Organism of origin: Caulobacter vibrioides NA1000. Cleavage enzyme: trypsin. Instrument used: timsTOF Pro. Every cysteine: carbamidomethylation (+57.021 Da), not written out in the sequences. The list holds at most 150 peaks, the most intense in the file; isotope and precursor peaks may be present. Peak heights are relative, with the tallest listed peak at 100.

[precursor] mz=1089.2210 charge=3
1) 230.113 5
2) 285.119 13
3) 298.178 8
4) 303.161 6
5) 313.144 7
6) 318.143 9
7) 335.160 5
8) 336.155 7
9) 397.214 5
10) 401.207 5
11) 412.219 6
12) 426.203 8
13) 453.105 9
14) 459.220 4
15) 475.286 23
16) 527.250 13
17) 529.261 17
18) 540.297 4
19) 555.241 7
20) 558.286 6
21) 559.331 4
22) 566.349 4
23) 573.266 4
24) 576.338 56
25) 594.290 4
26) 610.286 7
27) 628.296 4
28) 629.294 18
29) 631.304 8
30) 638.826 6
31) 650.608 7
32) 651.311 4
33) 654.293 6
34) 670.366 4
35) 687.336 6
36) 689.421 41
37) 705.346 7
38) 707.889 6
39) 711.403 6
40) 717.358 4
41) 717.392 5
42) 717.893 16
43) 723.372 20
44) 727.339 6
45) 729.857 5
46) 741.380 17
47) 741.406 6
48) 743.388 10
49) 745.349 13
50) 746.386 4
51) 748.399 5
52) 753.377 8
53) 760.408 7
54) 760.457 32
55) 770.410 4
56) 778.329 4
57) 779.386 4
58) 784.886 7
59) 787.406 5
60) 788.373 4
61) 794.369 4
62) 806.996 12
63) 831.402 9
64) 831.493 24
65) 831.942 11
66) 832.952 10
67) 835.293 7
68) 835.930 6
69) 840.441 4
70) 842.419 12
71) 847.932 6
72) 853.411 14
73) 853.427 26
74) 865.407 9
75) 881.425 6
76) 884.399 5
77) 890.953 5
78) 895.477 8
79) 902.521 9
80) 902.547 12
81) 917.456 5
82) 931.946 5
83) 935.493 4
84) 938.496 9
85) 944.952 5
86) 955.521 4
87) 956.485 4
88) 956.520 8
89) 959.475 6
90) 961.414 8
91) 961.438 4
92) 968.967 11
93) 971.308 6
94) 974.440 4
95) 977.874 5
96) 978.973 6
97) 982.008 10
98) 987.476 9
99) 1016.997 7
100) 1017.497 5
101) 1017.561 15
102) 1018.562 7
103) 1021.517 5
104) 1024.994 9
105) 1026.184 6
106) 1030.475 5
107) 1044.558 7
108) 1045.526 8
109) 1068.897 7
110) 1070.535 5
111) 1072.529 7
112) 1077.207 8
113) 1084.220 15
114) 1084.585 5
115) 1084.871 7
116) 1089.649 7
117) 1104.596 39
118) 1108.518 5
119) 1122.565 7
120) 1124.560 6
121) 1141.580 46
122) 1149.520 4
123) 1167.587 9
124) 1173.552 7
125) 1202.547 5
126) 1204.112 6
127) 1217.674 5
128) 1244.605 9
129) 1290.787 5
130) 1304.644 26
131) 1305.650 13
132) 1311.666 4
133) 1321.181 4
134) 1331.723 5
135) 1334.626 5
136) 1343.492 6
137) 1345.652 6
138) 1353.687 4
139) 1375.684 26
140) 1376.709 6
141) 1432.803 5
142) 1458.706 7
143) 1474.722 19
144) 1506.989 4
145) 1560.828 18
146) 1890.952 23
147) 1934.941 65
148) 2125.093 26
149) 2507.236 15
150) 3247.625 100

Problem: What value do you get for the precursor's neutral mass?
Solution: First m/z − 1.00728, then × 3: 3264.641 Da.

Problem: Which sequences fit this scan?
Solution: APDAATTLTLDAYATQTQTGGLSDAAALTNTLK (confidence 0.99)

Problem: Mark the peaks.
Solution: 475.29 y4, 576.34 y5 +T, 689.42 y6 +L, 760.46 y7 +A, 831.49 y8 +A, 902.52 y9 +A, 1017.56 y10 +D, 1104.60 y11 +S, 1217.67 y12 +L, 1331.72 y14 +GG, 1560.83 y16 +QT, 895.48 y18++ +QT, 1890.95 y19 +T, 2125.09 y21 +YA, 426.20 b5, 527.25 b6 +T, 628.30 b7 +T, 741.38 b8 +L, 842.42 b9 +T, 955.52 b10 +L, 1070.54 b11 +D, 1141.58 b12 +A, 1304.64 b13 +Y, 1375.68 b14 +A, 1934.94 b19, 707.89 y15-H2O++, 1204.11 y24-NH3++, 2507.24 y25-H2O, 610.29 b7-H2O, 723.37 b8-H2O, 1458.71 b15-H2O, 230.11 int(TQ), 318.14 int(YAT-H2O), 336.16 int(YAT), 401.21 int(TLDA), 459.22 int(TQTQ), 1018.56 y10 isotope, 1305.65 b13 isotope

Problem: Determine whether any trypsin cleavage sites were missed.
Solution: None present.